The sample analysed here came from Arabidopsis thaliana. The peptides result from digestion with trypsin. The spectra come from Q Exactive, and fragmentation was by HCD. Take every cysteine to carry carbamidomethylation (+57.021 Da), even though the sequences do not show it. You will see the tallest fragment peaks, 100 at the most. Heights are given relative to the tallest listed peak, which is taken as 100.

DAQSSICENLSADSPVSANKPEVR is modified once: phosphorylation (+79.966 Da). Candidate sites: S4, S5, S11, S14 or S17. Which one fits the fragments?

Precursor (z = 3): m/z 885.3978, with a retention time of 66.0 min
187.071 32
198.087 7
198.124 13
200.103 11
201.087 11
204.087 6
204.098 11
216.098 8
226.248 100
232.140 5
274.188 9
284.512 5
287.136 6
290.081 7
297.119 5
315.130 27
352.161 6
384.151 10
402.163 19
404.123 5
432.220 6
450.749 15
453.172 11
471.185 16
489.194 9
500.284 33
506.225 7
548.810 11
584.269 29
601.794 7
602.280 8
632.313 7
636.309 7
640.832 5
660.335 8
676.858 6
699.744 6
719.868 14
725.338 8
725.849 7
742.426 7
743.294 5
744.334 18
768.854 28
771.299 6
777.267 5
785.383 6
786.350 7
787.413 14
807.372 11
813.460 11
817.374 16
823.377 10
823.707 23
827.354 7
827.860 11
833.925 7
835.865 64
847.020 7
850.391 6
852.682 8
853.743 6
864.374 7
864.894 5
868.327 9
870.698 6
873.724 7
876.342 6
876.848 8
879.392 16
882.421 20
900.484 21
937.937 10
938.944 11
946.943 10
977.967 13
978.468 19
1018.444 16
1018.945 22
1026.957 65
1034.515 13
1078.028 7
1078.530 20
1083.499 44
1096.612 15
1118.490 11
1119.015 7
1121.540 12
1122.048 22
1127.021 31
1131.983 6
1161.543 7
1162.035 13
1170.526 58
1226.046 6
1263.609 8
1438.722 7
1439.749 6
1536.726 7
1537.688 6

The modified residue is S14: DAQSSICENLSADS[Phospho]PVSANKPEVR. There is a fit between y11++ at 632.313, y13++ at 725.338 and y11 at 1263.609 and S14, and none between y11++ at 632.313, y13++ at 725.338 and y11 at 1263.609 and S11. There is a fit between y8++ at 450.749, y8 at 900.484 and y10 at 1096.612 and S14, and none between y8++ at 450.749, y8 at 900.484 and y10 at 1096.612 and S17. ion(s): y14++ at 768.854, y18++ at 1026.957 and y19++ at 1083.499 | fits: S14 | does not fit: S5.

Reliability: 0.99
Annotation: 187.071 -> b2, 198.087 -> internal-QS-H2O, 200.103 -> internal-AQ, 216.098 -> internal-QS, 274.188 -> y2, 287.136 -> a3, 290.081 -> internal-CE, 297.119 -> b3-H2O, 315.130 -> b3, 384.151 -> b4-H2O, 402.163 -> b4, 404.123 -> internal-CEN, 450.749 -> y8++, 471.185 -> b5-H2O, 489.194 -> b5, 500.284 -> y4, 548.810 -> y10++, 584.269 -> b6-H2O, 602.280 -> b6, 632.313 -> y11++, 640.832 -> y12-H3PO4++, 719.868 -> y14-H3PO4++, 725.338 -> y13++, 742.426 -> y6, 768.854 -> y14++, 813.460 -> y7, 823.377 -> y22+++, 823.707 -> y22+++ isotope, 879.392 -> parent-H2O+++, 882.421 -> y16++, 900.484 -> y8, 937.937 -> y17-H2O++, 946.943 -> y17++, 977.967 -> y18-H3PO4++, 978.468 -> y18-H3PO4++ isotope, 1018.444 -> y18-NH3++, 1018.945 -> y18-NH3++ isotope, 1026.957 -> y18++, 1034.515 -> y19-H3PO4++, 1078.028 -> y20-H3PO4++, 1083.499 -> y19++, 1096.612 -> y10, 1118.490 -> b10, 1121.540 -> y21-H3PO4++, 1122.048 -> y21-H3PO4++ isotope, 1127.021 -> y20++, 1170.526 -> y21++, 1226.046 -> y22-NH3++, 1263.609 -> y11, 1438.722 -> y14-H3PO4